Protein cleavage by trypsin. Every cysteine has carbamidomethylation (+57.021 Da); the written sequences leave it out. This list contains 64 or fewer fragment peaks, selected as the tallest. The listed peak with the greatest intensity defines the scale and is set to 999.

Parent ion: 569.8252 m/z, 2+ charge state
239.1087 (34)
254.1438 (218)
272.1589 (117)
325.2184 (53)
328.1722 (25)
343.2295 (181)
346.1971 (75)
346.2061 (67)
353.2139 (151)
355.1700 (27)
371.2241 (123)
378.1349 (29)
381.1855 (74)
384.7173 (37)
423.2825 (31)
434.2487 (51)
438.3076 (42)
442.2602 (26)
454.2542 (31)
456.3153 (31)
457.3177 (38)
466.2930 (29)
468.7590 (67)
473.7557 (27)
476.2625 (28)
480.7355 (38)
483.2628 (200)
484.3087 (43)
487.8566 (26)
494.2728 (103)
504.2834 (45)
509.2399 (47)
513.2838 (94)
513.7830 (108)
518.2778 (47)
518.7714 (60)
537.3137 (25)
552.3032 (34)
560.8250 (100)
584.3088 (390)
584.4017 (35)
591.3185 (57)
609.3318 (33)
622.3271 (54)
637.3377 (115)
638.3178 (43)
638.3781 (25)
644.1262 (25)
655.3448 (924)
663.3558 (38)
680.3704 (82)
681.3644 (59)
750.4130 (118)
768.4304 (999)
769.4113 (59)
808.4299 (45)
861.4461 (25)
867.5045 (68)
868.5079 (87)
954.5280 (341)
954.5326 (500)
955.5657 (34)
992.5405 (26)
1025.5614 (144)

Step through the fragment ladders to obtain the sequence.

The precursor's neutral mass is 1137.636 Da, given m/z 569.8252 and charge 2+.

Take water plus a proton (19.018) as the start and read the y series from the C-terminus:
y 346.2061: +327.1883 = unidentified residues
y 483.2628: +137.0567 = H
y 584.3088: +101.0460 = T
y 655.3448: +71.0360 = A
y 768.4304: +113.0856 = L/I
y 867.5045: +99.0741 = V
y 954.5326: +87.0281 = S
y 1025.5614: +71.0288 = A
Subtracting the last y ion from MH+: 113.08 = L/I

b series, reading in from the N-terminus, initial value a proton (1.007):
b 272.1589: +271.1516 = unidentified residues
b 371.2241: +99.0652 = V
b 484.3087: +113.0846 = L/I
b 992.5405: +508.2318 = unidentified residues
Last b ion to MH+ minus water: 128.09 = K

Joining the ladders at b 992.5405 and y 346.2061: 199.10 = a gap that may be A + Q (this step gives no order)

Sequence with mass gaps: LASVLATH{199.10}K. Leu and Ile weigh the same, so both are written L.

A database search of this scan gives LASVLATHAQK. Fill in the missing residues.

AQ weighs 199.096, for the gap of 199.10.
Total: 1137.651 Da calculated, 1137.636 Da from the precursor.

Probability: 99%
Peak identities: y7 = 768.4304, y6 = 655.3448, y9 = 954.5326, y5 = 584.3088, b3-18 = 254.1438, y4 = 483.2628, a4 = 343.2295, b4-18 = 353.2139, y10 = 1025.5614, b4 = 371.2241, y7-18 = 750.4130, b3 = 272.1589, y6-18 = 637.3377, y10^2 M+1 = 513.7830, parent-18^2 = 560.8250, y10^2 = 513.2838, ATHA internal = 381.1855, y8 = 867.5045, y9-18^2 = 468.7590, y3 = 346.2061, y8^2 = 434.2487, y10-18^2 = 504.2834, y6-17 = 638.3178, b5 = 484.3087, y7^2 = 384.7173, a5 = 456.3153, b5-18 = 466.2930, b10 = 992.5405, b7-18 = 638.3781, y6^2 = 328.1722